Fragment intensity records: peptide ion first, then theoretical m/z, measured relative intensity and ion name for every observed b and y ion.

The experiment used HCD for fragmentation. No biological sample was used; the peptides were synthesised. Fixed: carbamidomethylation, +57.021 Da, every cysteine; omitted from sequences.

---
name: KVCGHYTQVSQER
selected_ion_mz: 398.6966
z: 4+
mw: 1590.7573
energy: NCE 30
mzs: [175.119, 291.644, 304.162, 373.176, 402.195, 423.700, 432.220, 487.729, 519.252, 537.263, 582.282, 745.345, 846.393]
intensities: [46, 4, 31, 12, 3, 33, 100, 40, 87, 4, 29, 12, 11]
ann: ["y1", "b5²⁺", "y2", "b6²⁺", "y10³⁺", "b7²⁺", "y3", "b8²⁺", "y4", "b9²⁺", "b5", "b6", "b7"]

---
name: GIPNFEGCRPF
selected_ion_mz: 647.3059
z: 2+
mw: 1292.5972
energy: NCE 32
mzs: [166.086, 171.113, 263.139, 419.240, 562.253, 579.271, 636.292, 765.335, 912.403, 1026.446, 1123.499]
intensities: [16, 9, 15, 10, 100, 10, 81, 58, 86, 62, 37]
ann: ["y1", "b2", "y2", "y3", "y9²⁺", "y4", "y5", "y6", "y7", "y8", "y9"]

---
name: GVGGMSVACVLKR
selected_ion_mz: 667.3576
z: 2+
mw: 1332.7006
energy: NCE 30
mzs: [157.097, 175.119, 214.119, 271.140, 303.214, 402.181, 416.298, 466.771, 489.213, 515.366, 532.291, 560.802, 580.302, 589.313, 638.847, 675.397, 746.434, 845.503, 932.535, 1063.575, 1120.597, 1159.596, 1177.618]
intensities: [15, 20, 4, 9, 6, 8, 10, 16, 3, 6, 14, 18, 7, 100, 13, 25, 74, 33, 86, 15, 8, 3, 46]
ann: ["b2", "y1", "b3", "b4", "y2", "b5", "y3", "y8²⁺", "b6", "y4", "y9²⁺", "y10²⁺", "b12²⁺", "y11²⁺", "y12²⁺", "y5", "y6", "y7", "y8", "y9", "y10", "b12", "y11"]

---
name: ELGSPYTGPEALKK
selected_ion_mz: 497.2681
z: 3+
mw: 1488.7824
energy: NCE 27
mzs: [147.113, 230.168, 243.134, 275.208, 300.155, 343.216, 371.727, 387.187, 388.292, 422.250, 459.329, 484.240, 503.782, 552.308, 588.372, 595.824, 624.335, 647.304, 680.877, 685.424, 742.446, 843.493, 1006.557, 1103.609]
intensities: [3, 1, 2, 2, 1, 4, 4, 1, 1, 5, 3, 1, 5, 100, 1, 7, 27, 1, 1, 5, 12, 17, 5, 1]
ann: ["y1", "y4²⁺", "b2", "y2", "b3", "y6²⁺", "y7²⁺", "b4", "y3", "y8²⁺", "y4", "b5", "y9²⁺", "y10²⁺", "y5", "y11²⁺", "y12²⁺", "b6", "y13²⁺", "y6", "y7", "y8", "y9", "y10"]

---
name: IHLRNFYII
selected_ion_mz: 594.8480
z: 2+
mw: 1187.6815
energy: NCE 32
mzs: [132.102, 245.186, 251.150, 391.227, 472.759, 529.301, 538.306, 781.447, 825.462, 938.546, 944.510, 1057.594, 1075.605]
intensities: [18, 31, 35, 62, 59, 13, 17, 44, 12, 55, 100, 14, 10]
ann: ["y1", "y2", "b2", "b6²⁺", "b7²⁺", "b8²⁺", "y8²⁺", "b6", "y6", "y7", "b7", "b8", "y8"]

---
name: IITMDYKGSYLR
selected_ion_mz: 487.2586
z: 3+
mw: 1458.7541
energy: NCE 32
mzs: [175.119, 227.175, 288.203, 328.223, 362.211, 443.743, 451.266, 501.256, 538.298, 566.776, 595.320, 617.300, 673.842, 723.415, 886.478, 1001.505, 1132.546, 1233.593]
intensities: [16, 14, 4, 2, 10, 27, 4, 25, 7, 28, 96, 100, 29, 40, 29, 43, 8, 3]
ann: ["y1", "b2", "y2", "b3", "y6²⁺", "y7²⁺", "y3", "y8²⁺", "y4", "y9²⁺", "y5", "y10²⁺", "y11²⁺", "y6", "y7", "y8", "y9", "y10"]

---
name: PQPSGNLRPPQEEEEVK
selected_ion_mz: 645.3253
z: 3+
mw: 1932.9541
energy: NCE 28
mzs: [147.113, 226.119, 246.181, 375.224, 425.730, 504.266, 542.761, 620.812, 633.309, 677.354, 762.886, 806.402, 844.897, 854.929, 918.958, 1084.516]
intensities: [2, 40, 3, 1, 1, 1, 1, 1, 1, 1, 2, 3, 2, 100, 1, 1]
ann: ["y1", "b2", "y2", "y3", "b8²⁺", "y4", "y9²⁺", "y10²⁺", "y5", "y11²⁺", "y13²⁺", "y14²⁺", "b15²⁺", "y15²⁺", "y16²⁺", "y9"]

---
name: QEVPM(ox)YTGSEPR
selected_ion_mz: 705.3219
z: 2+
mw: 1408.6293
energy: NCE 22
mzs: [175.119, 258.108, 272.172, 357.177, 401.214, 488.246, 527.237, 545.268, 576.771, 601.265, 646.315, 764.328, 809.379, 865.376, 956.414, 1053.467, 1138.472, 1152.535]
intensities: [1, 23, 9, 40, 2, 1, 100, 8, 14, 1, 8, 2, 5, 1, 2, 64, 2, 8]
ann: ["y1", "b2", "y2", "b3", "y3", "y4", "y9²⁺", "y5", "y10²⁺", "b5", "y6", "b6", "y7", "b7", "y8", "y9", "b10", "y10"]

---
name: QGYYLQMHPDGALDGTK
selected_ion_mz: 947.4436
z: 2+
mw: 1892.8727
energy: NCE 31
mzs: [147.113, 186.087, 248.160, 305.182, 349.151, 420.209, 505.749, 512.214, 533.293, 604.330, 625.298, 635.298, 661.352, 691.840, 753.357, 773.372, 776.378, 854.904, 873.431, 884.397, 1010.490, 1021.456, 1141.531, 1269.589, 1382.673, 1545.737, 1589.705]
intensities: [11, 8, 6, 32, 29, 16, 2, 5, 8, 2, 6, 2, 27, 8, 2, 8, 10, 5, 100, 3, 33, 9, 23, 11, 10, 4, 2]
ann: ["y1", "b2", "y2", "y3", "b3", "y4", "y10²⁺", "b4", "y5", "y6", "b5", "y12²⁺", "y7", "y13²⁺", "b6", "y14²⁺", "y8", "y15²⁺", "y9", "b7", "y10", "b8", "y11", "y12", "y13", "y14", "b14"]

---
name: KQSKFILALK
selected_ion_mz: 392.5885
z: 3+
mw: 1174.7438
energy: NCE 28
mzs: [147.113, 222.663, 236.648, 257.161, 260.197, 279.205, 310.182, 331.234, 366.724, 416.786, 423.266, 444.318, 458.784, 460.302, 472.288, 515.326, 524.332, 557.402, 619.356, 704.471, 732.440, 832.565, 845.524, 916.561, 919.598]
intensities: [53, 3, 1, 5, 40, 4, 9, 52, 10, 2, 4, 100, 3, 6, 17, 23, 9, 36, 10, 14, 6, 1, 1, 5, 1]
ann: ["y1", "y4²⁺", "b4²⁺", "b2", "y2", "y5²⁺", "b5²⁺", "y3", "b6²⁺", "y7²⁺", "b7²⁺", "y4", "b8²⁺", "y8²⁺", "b4", "b9²⁺", "y9²⁺", "y5", "b5", "y6", "b6", "y7", "b7", "b8", "y8"]

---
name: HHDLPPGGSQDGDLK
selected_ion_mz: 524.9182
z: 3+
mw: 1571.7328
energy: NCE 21
mzs: [147.113, 260.197, 300.648, 338.169, 349.174, 377.685, 381.685, 406.196, 432.245, 449.712, 487.233, 503.236, 513.741, 547.272, 600.289, 657.279, 675.331, 762.363, 819.384, 876.406, 973.458]
intensities: [3, 13, 13, 3, 12, 11, 4, 3, 3, 8, 100, 6, 3, 10, 44, 19, 7, 4, 4, 13, 8]
ann: ["y1", "y2", "b5²⁺", "y6²⁺", "b6²⁺", "b7²⁺", "y7²⁺", "b8²⁺", "y4", "b9²⁺", "y10²⁺", "b4", "b10²⁺", "y5", "b5", "b13²⁺", "y6", "y7", "y8", "y9", "y10"]